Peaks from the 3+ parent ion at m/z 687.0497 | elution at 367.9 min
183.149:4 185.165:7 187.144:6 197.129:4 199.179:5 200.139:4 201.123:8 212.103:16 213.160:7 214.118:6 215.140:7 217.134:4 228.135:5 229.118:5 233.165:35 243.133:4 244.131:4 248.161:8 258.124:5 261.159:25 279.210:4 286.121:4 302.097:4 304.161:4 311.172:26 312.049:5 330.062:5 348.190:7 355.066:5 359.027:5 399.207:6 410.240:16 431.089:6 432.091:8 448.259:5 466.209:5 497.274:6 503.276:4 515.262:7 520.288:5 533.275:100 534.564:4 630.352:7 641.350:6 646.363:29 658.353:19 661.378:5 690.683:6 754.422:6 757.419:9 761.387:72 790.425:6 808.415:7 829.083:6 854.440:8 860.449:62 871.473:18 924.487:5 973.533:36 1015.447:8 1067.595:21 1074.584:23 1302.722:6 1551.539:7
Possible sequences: {"IFSPNVVNLTLVDLPGMTK selected as M+1": "fairly high"}
Modified residues: none
Chemical formula: C94H156N22O27S
Calculated monoisotopic mass: 2057.1231 Da
Explained intensity: 77%
Backbone bonds with an ion: 12 of 18
Source protein: Dynamin-1-like protein (DNM1L, O00429)
Protein positions: 134-152
Protein's organism: Homo sapiens
Residues whose order the peaks leave open: I1-F2, P4-V6, P15-M17, T18-K19
Marked peaks: 248.161 is y2+ +TK, 533.275 is y5+ +PGM, 646.363 is y6+ +L, 761.387 is y7+ +D, 860.449 is y8+ +V, 973.533 is y9+ +L, 1074.584 is y10+ +T, 261.159 is b2+ +IF, 348.190 is b3+ +S, 658.353 is b6+ +PNV, 757.419 is b7+ +V, 871.473 is b8+ +N, 515.262 is y5-H2O+, 854.440 is b8-NH3+, 1067.595 is b10-H2O+, 233.165 is a2+, 185.165 is internal LV-CO, 187.144 is internal LT-CO, 197.129 is internal LT-H2O, 200.139 is internal NL-CO, 201.123 is internal DL-CO, 212.103 is internal PN, 213.160 is internal LV, 214.118 is internal NV, 215.140 is internal LT, 228.135 is internal NL, 229.118 is internal DL, 286.121 is internal PGM, 311.172 is internal PNV, 399.207 is internal LPGM, 410.240 is internal PNVV

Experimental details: The origin of the sample is Homo sapiens. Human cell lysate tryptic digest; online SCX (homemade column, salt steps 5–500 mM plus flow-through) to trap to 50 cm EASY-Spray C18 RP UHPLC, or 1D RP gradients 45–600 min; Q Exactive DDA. Sample details: material: cell lysate tryptic digest; method: 1D RP UHPLC-MS/MS, 480 min gradient. The peptides result from digestion with trypsin. The peptide ions were fragmented by HCD.